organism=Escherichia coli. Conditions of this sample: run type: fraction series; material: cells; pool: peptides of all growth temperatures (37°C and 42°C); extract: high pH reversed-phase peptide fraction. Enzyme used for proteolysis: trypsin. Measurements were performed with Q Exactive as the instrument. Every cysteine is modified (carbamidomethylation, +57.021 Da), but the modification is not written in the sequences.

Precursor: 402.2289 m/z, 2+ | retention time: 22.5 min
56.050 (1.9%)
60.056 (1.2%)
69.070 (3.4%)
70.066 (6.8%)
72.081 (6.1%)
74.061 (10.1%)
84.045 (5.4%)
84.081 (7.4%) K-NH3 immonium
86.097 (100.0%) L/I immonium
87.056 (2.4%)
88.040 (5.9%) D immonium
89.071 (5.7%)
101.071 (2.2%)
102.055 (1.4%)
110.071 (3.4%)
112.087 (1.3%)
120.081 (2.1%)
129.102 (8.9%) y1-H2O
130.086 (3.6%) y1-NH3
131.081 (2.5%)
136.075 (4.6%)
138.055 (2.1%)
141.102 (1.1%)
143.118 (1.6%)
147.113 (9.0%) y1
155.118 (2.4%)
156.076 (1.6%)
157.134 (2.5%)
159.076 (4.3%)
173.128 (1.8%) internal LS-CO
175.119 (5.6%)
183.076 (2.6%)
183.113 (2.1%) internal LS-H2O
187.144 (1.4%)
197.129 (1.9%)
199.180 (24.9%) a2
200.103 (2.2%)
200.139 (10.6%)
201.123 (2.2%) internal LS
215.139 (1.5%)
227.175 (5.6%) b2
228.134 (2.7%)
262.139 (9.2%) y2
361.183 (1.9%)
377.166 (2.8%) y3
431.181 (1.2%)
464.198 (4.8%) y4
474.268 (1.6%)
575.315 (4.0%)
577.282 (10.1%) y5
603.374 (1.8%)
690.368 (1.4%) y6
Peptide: IILSDDK
Assignment confidence: almost certain, 99%
PTMs: none
Mass error: -0.5 ppm
Bond coverage: 6 of 6
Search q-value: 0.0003
Protein match: Succinate--CoA ligase [ADP-forming] subunit beta (sucC, P0A838)
Taxon: Escherichia coli